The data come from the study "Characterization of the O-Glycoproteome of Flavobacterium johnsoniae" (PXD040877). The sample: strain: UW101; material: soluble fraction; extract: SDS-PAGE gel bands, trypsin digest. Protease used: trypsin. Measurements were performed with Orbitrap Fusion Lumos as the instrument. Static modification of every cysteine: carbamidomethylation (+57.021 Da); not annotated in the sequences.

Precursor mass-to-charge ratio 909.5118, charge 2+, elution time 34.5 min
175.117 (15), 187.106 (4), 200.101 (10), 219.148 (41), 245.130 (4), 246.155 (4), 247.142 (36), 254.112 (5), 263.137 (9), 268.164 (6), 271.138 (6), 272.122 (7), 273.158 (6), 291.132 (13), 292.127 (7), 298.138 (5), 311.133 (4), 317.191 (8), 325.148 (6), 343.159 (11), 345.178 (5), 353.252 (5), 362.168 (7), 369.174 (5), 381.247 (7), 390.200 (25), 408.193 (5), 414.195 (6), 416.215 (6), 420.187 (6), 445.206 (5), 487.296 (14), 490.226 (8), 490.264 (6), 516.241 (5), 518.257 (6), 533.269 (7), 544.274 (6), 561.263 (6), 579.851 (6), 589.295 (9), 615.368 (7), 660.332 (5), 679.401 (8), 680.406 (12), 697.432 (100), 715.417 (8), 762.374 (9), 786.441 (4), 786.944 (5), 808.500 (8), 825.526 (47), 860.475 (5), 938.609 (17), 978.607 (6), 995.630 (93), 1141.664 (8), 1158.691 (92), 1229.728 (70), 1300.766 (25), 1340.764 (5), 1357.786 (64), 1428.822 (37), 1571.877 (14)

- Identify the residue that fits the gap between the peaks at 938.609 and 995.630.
  The match is glycine (G): gap 57.021, residue mass 57.021.

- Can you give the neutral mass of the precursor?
  With 1.00728 as the proton mass, (m/z − 1.00728) × 2 = 1817.009 Da.

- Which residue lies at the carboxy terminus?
  Arginine (R)

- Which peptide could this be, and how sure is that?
  1. VFE[Methyl]AGAAYGIKPIGLAAR, 90%

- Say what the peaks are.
  m/z 697.432: y7
m/z 995.630: y10
m/z 1158.691: y11
m/z 1229.728: y12
m/z 1357.786: y14
m/z 825.526: y8
m/z 219.148: a2
m/z 1428.822: y15
m/z 247.142: b2
m/z 390.200: b3
m/z 1300.766: y13
m/z 938.609: y9
m/z 175.117: y1
m/z 1571.877: y16
m/z 487.296: y5
m/z 291.132: FE[Methyl] internal
m/z 680.406: y7-NH3
m/z 343.159: E[Methyl]AGA internal
m/z 200.101: AGA internal
m/z 263.137: FE[Methyl]-CO internal
m/z 589.295: b6
m/z 317.191: y3
m/z 1141.664: y11-NH3
m/z 679.401: y14(2+)
m/z 808.500: y8-NH3
m/z 381.247: PIGL internal
m/z 272.122: E[Methyl]AG internal
m/z 615.368: y12(2+)
m/z 292.127: AYG internal
m/z 362.168: FE[Methyl]A internal
m/z 271.138: AGAA internal
m/z 978.607: y10-NH3
m/z 518.257: b5
m/z 268.164: PIG internal
m/z 579.851: y11(2+)
m/z 490.264: a5
m/z 786.944: b16(2+)
m/z 254.112: E[Methyl]AG-H2O internal
m/z 660.332: b7
m/z 1340.764: y14-NH3
m/z 246.155: y2
m/z 786.441: y16(2+)

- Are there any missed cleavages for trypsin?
  There are none.

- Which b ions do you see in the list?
  b2, b3, b5, b6, b7 and b16.

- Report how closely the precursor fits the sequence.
  From the calculated m/z, 909.5173, an error of -6.0 ppm follows.

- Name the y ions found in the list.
  y1, y2, y3, y5, y7, y8, y9, y10, y11, y12, y13, y14, y15 and y16.